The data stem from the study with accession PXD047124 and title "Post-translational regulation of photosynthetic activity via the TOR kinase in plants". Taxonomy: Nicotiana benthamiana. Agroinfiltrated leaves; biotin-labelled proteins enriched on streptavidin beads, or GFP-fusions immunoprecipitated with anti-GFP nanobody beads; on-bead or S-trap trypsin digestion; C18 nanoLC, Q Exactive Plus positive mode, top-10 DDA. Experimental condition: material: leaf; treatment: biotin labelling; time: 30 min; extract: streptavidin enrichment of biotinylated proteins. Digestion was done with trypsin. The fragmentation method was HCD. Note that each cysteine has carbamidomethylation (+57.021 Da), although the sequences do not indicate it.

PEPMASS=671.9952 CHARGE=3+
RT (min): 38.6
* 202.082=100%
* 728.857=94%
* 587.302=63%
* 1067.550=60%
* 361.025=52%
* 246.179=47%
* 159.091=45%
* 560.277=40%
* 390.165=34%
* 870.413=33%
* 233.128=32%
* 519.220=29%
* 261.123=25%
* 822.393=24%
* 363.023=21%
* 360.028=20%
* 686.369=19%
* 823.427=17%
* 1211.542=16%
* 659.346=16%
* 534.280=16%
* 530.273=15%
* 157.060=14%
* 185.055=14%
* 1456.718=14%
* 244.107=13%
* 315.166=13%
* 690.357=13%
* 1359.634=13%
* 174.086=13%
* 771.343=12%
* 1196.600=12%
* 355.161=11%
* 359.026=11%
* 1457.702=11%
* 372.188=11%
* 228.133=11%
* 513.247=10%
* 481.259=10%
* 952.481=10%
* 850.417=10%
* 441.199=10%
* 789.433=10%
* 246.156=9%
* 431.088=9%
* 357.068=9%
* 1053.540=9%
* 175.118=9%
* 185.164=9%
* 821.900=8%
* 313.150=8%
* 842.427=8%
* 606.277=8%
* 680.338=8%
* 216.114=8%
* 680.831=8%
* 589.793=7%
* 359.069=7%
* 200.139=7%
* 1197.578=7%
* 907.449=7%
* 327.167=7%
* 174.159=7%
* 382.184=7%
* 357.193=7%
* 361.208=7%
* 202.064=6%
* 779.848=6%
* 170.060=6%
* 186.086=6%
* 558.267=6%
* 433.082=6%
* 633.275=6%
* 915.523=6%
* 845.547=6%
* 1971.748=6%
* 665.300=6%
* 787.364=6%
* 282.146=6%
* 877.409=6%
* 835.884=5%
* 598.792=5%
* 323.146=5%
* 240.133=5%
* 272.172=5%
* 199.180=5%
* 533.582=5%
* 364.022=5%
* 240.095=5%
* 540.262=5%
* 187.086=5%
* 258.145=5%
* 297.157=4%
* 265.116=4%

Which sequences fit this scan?
SNLGWPYEPFHVPEDVK - 0.99

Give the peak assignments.
159.09 (imm. W) | 174.09 (a2) | 185.06 (b2-NH3) | 200.14 (internal NL-CO) | 202.08 (b2) | 216.11 (internal GW-CO) | 228.13 (internal NL) | 233.13 (internal PY-CO) | 244.11 (internal GW) | 246.18 (y2) | 261.12 (internal PY) | 297.16 (b3-H2O) | 315.17 (b3) | 355.16 (b4-NH3) | 357.19 (internal LGW) | 361.21 (y3) | 372.19 (b4) | 382.18 (internal PFH) | 390.17 (internal PYE) | 441.20 (internal VPED) | 530.27 (a5) | 534.28 (y9^2) | 540.26 (b5-H2O) | 558.27 (b5) | 587.30 (y5) | 589.79 (y10-H2O^2) | 598.79 (y10^2) | 680.34 (y11^2) | 686.37 (y6) | 728.86 (y12^2) | 771.34 (internal PYEPFH) | 821.90 (y13^2) | 823.43 (y7) | 850.42 (y14^2) | 952.48 (y8-H2O) | 1067.55 (y9) | 1196.60 (y10) | 1456.72 (y12)

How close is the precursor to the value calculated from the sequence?
Theory gives m/z 671.9950; the error is then +0.3 ppm.

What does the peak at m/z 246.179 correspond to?
The m/z 246.179 peak is y2, meaning the last 2 residues (VK), charge 1+.

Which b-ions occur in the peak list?
b2, b3, b4 and b5.